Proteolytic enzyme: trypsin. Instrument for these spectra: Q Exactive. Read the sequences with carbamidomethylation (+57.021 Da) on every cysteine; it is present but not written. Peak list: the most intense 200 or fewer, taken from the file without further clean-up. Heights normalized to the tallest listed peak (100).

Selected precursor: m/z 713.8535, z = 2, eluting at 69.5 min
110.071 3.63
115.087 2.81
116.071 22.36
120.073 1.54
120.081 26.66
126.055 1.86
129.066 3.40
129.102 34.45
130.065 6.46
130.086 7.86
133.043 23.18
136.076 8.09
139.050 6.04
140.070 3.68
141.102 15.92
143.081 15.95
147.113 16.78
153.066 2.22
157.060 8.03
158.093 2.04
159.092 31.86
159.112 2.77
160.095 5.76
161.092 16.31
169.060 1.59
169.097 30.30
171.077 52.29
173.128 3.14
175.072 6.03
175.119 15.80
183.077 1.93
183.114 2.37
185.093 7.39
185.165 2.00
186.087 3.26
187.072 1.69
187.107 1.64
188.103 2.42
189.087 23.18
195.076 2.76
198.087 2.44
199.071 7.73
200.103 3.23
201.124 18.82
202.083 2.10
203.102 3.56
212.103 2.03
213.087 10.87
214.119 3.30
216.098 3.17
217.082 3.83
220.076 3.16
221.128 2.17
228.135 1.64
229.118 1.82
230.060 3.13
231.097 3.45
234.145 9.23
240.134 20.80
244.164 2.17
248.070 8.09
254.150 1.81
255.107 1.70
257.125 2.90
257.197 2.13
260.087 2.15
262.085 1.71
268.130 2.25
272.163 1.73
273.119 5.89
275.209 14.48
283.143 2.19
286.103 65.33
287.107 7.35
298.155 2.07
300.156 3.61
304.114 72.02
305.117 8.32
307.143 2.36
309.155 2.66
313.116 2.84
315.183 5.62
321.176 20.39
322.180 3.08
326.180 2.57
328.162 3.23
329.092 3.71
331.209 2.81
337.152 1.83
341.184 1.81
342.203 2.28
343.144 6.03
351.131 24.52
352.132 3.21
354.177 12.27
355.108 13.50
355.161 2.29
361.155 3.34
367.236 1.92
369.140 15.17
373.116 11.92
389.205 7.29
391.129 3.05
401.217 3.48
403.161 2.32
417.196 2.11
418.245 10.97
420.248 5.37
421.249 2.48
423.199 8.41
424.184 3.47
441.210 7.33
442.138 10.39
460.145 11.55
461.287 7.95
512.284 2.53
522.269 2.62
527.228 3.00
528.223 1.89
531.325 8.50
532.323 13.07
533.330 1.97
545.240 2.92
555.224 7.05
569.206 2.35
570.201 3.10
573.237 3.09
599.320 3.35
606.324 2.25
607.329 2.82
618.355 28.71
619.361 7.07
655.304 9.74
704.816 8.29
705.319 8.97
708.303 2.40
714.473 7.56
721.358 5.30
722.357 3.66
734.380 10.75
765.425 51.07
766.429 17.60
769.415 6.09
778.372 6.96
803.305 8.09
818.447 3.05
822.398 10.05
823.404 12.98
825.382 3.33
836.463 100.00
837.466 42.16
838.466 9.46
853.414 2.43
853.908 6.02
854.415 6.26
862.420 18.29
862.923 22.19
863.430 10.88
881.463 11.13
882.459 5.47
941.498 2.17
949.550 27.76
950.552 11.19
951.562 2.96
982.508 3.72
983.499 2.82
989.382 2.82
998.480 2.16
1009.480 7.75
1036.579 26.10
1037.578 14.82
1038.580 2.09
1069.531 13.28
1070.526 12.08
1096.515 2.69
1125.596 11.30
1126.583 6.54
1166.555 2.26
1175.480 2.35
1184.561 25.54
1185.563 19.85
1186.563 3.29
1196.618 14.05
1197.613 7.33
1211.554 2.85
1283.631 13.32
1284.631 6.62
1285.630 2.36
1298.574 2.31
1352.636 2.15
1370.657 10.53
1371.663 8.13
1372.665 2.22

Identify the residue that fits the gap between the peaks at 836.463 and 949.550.
The spacing of 113.087 matches leucine or isoleucine (L/I), whose residue mass is 113.084.

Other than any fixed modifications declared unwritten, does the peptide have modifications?
The answer is no.

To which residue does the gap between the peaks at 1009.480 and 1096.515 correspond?
It works out to 87.035, which fits serine (S) (residue mass 87.032).

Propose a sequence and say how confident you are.
ETCSIAFSISGVR
Certainty: near certain, 99%

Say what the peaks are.
immonium F at 120.081, immonium C(cam) at 133.043, y1-NH3 at 158.093, y1 at 175.119, a2 at 203.102, b2-H2O at 213.087, b2 at 231.097, internal SIA-H2O at 254.150, internal SIA at 272.163, y3 at 331.209, internal CSI-H2O at 343.144, internal CSI at 361.155, b3-H2O at 373.116, b3 at 391.129, y4-NH3 at 401.217, y4 at 418.245, b4-H2O at 460.145, y5 at 531.325, b5-H2O at 573.237, y6 at 618.355, y6 M+1 at 619.361, y7 at 765.425, y7 M+1 at 766.429, y8-H2O at 818.447, y8 at 836.463, y8 M+1 at 837.466, y8 M+2 at 838.466, y9 at 949.550, y9 M+1 at 950.552, y9 M+2 at 951.562, b9 at 1009.480, y10 at 1036.579, y10 M+1 at 1037.578, y10 M+2 at 1038.580, b10 at 1096.515, y11 at 1196.618, y11 M+1 at 1197.613
Probably mixed in: QSDSWTDWVSSK, 2+, precursor 713.32. Ions: y1 at 147.113, b2 at 216.098, y2 at 234.145, y3 at 321.176, y4 at 420.248, y5 at 606.324, y7 at 822.398